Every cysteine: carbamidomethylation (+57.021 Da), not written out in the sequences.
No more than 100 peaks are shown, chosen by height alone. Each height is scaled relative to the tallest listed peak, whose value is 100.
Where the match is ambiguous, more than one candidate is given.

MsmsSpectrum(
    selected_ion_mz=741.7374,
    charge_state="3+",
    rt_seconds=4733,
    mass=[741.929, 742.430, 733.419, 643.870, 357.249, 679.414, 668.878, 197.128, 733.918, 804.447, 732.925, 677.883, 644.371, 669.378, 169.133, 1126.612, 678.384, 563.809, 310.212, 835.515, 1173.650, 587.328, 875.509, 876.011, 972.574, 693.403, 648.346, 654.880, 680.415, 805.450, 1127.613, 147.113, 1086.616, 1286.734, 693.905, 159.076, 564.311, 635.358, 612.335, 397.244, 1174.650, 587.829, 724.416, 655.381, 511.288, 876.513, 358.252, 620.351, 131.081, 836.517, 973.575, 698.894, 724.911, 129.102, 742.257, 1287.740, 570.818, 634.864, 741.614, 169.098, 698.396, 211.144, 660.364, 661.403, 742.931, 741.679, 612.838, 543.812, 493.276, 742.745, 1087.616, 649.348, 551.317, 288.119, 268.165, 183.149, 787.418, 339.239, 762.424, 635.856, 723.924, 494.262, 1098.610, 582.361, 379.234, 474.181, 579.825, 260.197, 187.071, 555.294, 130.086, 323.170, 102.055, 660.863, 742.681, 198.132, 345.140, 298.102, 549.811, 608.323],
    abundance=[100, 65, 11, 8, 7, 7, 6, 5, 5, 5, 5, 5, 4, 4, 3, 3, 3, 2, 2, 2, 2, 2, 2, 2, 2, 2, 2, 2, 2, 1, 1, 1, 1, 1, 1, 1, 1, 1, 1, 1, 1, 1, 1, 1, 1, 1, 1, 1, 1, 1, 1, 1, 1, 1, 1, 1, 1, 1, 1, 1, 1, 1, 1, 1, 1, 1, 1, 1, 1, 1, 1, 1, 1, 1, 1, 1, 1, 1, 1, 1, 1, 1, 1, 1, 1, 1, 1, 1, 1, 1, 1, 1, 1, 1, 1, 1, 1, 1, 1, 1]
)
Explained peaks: 733.42 [y13-NH3++]; 643.87 [y11++]; 357.25 [y3+]; 679.41 [y6+]; 197.13 [int VP]; 733.92 [y13-NH3++ isotope]; 732.93 [y13-H2O++]; 644.37 [y11++ isotope]; 169.13 [int VP-CO]; 310.21 [int PVL]; 835.52 [y7+]; 1173.65 [y10+]; 587.33 [y10++]; 875.51 [y16++]; 876.01 [y16++ isotope]; 972.57 [y8+]; 693.40 [y12++]; 648.35 [int PVLSNH]; 680.42 [y6+ isotope]; 147.11 [y1+]; 1086.62 [y9+]; 1286.73 [y11+]; 693.91 [y12++ isotope]; 159.08 [b2+]; 635.36 [y11-NH3++]; 397.24 [int PVLS]; 1174.65 [y10+ isotope]; 587.83 [y10++ isotope]; 511.29 [int PVLSN]; 876.51 [y16++ 2nd isotope]; 358.25 [y3+ isotope]; 131.08 [a2+]; 836.52 [y7+ isotope]; 973.58 [y8+ isotope]; 129.10 [y1-H2O+]; 1287.74 [y11+ isotope]; 634.86 [y11-H2O++]; 169.10 [int PA]; 211.14 [int PL]; 543.81 [y9++]; 1087.62 [y9+ isotope]; 649.35 [int PVLSNH isotope]; 288.12 [b3+]; 268.17 [int PAV]; 183.15 [int PL-CO]; 339.24 [y3-H2O+]; 635.86 [y11-NH3++ isotope]; 582.36 [y5+]; 474.18 [b5+]; 260.20 [y2+]; 187.07 [int EG]; 130.09 [y1-NH3+]; 323.17 [int PPQ]; 102.06 [imm(E)]; 198.13 [int VP isotope]; 345.14 [b4+]
ID: SAEGEPAVPVLSNHRPPQPLK [firm]
Molecular formula: C98H159N29O30
Calculated mass: 2222.1808 Da
Error: +4.3 ppm
Share of listed intensity explained: 32%
Cleavages seen: 15 of 20
From protein: Carbonic anhydrase 1 (Ca1, P13634)
Protein positions: 233-253
Termini: one end was not made by the enzyme

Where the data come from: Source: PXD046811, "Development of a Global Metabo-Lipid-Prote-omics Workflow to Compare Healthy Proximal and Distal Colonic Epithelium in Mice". The sample was taken from Mus musculus. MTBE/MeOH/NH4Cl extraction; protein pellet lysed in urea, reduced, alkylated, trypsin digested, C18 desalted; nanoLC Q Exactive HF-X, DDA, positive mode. Sample conditions: genotype: wild type; health: healthy. Proteins were digested with trypsin. The spectra come from Q Exactive HF-X, and fragmentation was by HCD.